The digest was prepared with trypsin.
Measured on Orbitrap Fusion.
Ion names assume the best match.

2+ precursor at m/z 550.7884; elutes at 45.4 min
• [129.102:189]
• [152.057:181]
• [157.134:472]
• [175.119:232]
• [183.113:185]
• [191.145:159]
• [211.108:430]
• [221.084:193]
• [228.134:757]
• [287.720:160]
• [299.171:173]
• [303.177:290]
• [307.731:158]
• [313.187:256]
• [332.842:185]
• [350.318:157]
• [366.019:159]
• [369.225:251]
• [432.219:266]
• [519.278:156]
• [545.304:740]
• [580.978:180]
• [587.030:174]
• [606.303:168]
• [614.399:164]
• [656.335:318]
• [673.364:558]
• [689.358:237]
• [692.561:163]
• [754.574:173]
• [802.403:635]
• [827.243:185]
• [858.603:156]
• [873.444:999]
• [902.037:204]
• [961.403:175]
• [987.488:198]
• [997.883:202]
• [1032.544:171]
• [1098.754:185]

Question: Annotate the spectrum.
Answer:
- 175.12: y1
- 303.18: y2
- 432.22: y3
- 545.30: y4
- 673.36: y5
- 802.40: y6
- 873.44: y7
- 987.49: y8
- 228.13: b2
- 299.17: b3
- 656.34: y5-NH3
- 211.11: b2-NH3

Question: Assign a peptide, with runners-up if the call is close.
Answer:
1. LNAEQLEQR (99%)

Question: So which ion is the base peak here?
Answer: The peak at m/z 873.444 is the ion y7, which here means the last 7 residues (AEQLEQR), charge 1+.

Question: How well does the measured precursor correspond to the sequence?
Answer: From the calculated m/z, 550.7884, an error of +0.1 ppm follows.

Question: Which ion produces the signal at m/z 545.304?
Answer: The peak at m/z 545.304 is the ion y4, which here means the last 4 residues (LEQR), charge 1+.

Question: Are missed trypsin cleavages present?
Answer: No missed cleavages.